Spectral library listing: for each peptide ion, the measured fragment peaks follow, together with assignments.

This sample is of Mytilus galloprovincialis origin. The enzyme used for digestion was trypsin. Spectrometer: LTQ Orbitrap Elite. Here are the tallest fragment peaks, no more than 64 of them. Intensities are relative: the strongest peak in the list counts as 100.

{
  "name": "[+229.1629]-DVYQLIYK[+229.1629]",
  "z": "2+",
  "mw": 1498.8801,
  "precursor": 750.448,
  "ms2": [[110.070, 5], [118.583, 2], [136.075, 9, "Y immonium"], [156.414, 2], [188.159, 5], [217.848, 3], [230.170, 35, "tag ion"], [233.991, 3], [242.149, 2, "internal QL"], [248.180, 4], [253.241, 81], [255.261, 80], [259.274, 100], [273.212, 9], [292.129, 9, "internal YQ"], [303.497, 2], [314.823, 2], [344.350, 2], [345.197, 53, "b1"], [376.276, 16, "y1"], [382.212, 6], [391.196, 3, "internal VYQ"], [416.269, 16, "a2"], [421.969, 2], [444.265, 25, "b2"], [502.128, 3], [506.227, 3], [539.339, 32, "y2"], [579.331, 5, "a3"], [606.343, 3], [607.328, 40, "b3"], [611.969, 3], [618.987, 3], [624.355, 6], [652.421, 20, "y3"], [654.246, 3], [707.393, 16, "a4"], [717.377, 4, "b4-H2O"], [734.386, 3], [735.387, 73, "b4"], [765.506, 13, "y4"], [803.449, 3], [814.554, 3], [820.472, 8, "a5"], [847.469, 3], [848.472, 44, "b5"], [893.561, 9, "y5"], [903.201, 3], [909.858, 3], [933.553, 4], [961.554, 21, "b6"], [1026.655, 3], [1056.628, 11, "y6"], [1162.202, 3], [1166.533, 6], [1199.101, 4], [1275.223, 4], [1325.736, 4], [1327.579, 4], [1341.747, 4], [1342.758, 32], [1344.757, 12], [1420.433, 4], [1480.764, 4]]
}
Match confidence: 0.99

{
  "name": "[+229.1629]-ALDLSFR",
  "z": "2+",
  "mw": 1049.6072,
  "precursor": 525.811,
  "ms2": [[102.055, 5], [110.071, 30], [116.071, 7], [120.081, 47, "F immonium"], [158.092, 12, "y1-NH3"], [175.119, 49, "y1"], [188.160, 5], [190.097, 5], [207.113, 10], [230.170, 36, "tag ion"], [235.107, 7], [239.114, 9], [248.181, 9], [251.247, 73], [253.241, 72], [255.247, 6], [257.255, 77], [259.275, 75], [273.212, 6, "a1"], [300.718, 4], [301.207, 14, "b1"], [305.160, 14, "y2-NH3"], [313.558, 4], [322.187, 8, "y2"], [372.193, 4], [376.276, 9], [392.193, 7, "y3-NH3"], [409.218, 4, "y3"], [414.291, 9, "b2"], [429.087, 6], [456.338, 6], [482.283, 6], [489.611, 4], [509.283, 7], [513.359, 10], [522.303, 60, "y4"], [528.318, 5], [529.318, 90, "b3"], [614.407, 4, "a4"], [626.441, 6], [637.329, 12, "y5"], [642.401, 36, "b4"], [701.437, 12, "a5"], [708.015, 4], [711.422, 12, "b5-H2O"], [712.289, 4], [724.881, 4], [729.435, 27, "b5"], [750.415, 15, "y6"], [793.340, 5], [813.013, 4], [821.452, 10], [827.679, 4], [859.564, 5], [876.465, 7], [892.486, 23], [893.488, 100], [895.498, 14], [896.498, 35], [904.236, 5], [930.567, 5], [991.848, 5], [1000.726, 5], [1008.815, 5]]
}
Match confidence: 0.99

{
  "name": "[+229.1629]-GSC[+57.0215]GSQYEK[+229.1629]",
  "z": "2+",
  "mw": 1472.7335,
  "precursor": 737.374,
  "ms2": [[155.125, 3], [175.072, 3], [188.159, 4], [230.170, 42, "tag ion"], [249.279, 3], [251.247, 86], [257.255, 85], [259.197, 3, "a1"], [261.269, 84], [287.191, 4, "b1"], [346.228, 4, "a2"], [374.223, 5, "b2"], [376.275, 17, "y1"], [408.246, 3], [417.556, 3], [431.291, 3], [450.285, 3], [470.116, 3], [489.592, 3], [505.317, 7, "y2"], [506.258, 5, "a3"], [528.682, 3], [534.251, 5, "b3"], [562.924, 3], [591.273, 6, "b4"], [595.988, 3], [650.309, 9, "a5"], [668.381, 9, "y3"], [678.305, 8, "b5"], [749.331, 3], [752.556, 4], [755.500, 4], [778.366, 8, "a6"], [796.435, 5, "y4"], [806.368, 26, "b6"], [856.909, 3], [883.473, 4, "y5"], [891.824, 3], [940.489, 8, "y6"], [941.427, 10, "a7"], [969.430, 6, "b7"], [974.384, 3], [991.643, 4], [1033.077, 4], [1070.471, 10, "a8"], [1098.468, 17, "b8"], [1100.512, 6, "y7"], [1116.480, 8], [1147.572, 4], [1166.397, 4], [1187.547, 7, "y8"], [1244.566, 7], [1261.307, 4], [1298.597, 9], [1299.589, 10], [1300.571, 8], [1302.589, 7], [1306.225, 4], [1315.614, 24], [1316.620, 100], [1318.622, 24], [1319.172, 4], [1320.612, 6], [1371.732, 4]]
}
Match confidence: 0.99